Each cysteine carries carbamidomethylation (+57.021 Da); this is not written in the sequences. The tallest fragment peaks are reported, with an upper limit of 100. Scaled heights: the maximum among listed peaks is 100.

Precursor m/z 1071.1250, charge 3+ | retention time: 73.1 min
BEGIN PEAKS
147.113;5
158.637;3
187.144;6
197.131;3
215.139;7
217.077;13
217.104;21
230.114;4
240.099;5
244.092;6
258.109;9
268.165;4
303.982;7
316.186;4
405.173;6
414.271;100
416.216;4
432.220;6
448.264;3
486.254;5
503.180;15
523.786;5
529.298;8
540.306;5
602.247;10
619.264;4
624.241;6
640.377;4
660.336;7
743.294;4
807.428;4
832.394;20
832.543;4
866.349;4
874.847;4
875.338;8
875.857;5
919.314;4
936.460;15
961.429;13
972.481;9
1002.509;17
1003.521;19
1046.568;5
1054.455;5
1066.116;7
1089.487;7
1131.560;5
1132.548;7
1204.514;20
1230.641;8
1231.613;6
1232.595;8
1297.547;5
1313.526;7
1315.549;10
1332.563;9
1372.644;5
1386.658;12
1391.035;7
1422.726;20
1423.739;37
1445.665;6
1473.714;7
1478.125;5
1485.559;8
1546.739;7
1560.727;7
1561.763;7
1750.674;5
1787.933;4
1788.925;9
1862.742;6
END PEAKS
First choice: QEFDVMEDHAQGDYTLQDQEGDMDPGLK
Match confidence: 0.90
Modifications: none; Calculated mass: 3210.3394 Da; Precursor error: +4.3 ppm; Explained intensity: 48%; From protein: Microtubule-associated protein tau (MAPT, P29172); Protein's organism: Bos taurus; Precursor neutral mass: 3210.353 Da; Order taken from the database: Q1-E2, D4-V5, M6-T15, G21-D22, P25-L27
What each peak is:
147.113,y1
187.144,internal TL-CO
215.139,internal TL
230.114,a2
240.099,b2-H2O
244.092,internal QD
258.109,b2
268.165,internal PGL
405.173,b3
414.271,y4
503.180,b4-NH3
529.298,y5
602.247,b5-NH3
619.264,b5
660.336,y6
743.294,b13-NH3^2
832.394,y8
874.847,b15-H2O^2
875.338,b15-NH3^2
961.429,y9
1089.487,y10
1204.514,y11
1313.526,b11-NH3
1315.549,y12-NH3
1332.563,y12
1391.035,b24-NH3^2
1445.665,y13
1485.559,b13-NH3
1862.742,b16-NH3

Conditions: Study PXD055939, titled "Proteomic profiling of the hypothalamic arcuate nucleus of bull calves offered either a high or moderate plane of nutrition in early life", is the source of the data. The sample under study is from Bos taurus. The protein sample was treated with trypsin for digestion. For these measurements the instrument was Q Exactive HF and fragmentation was done by HCD.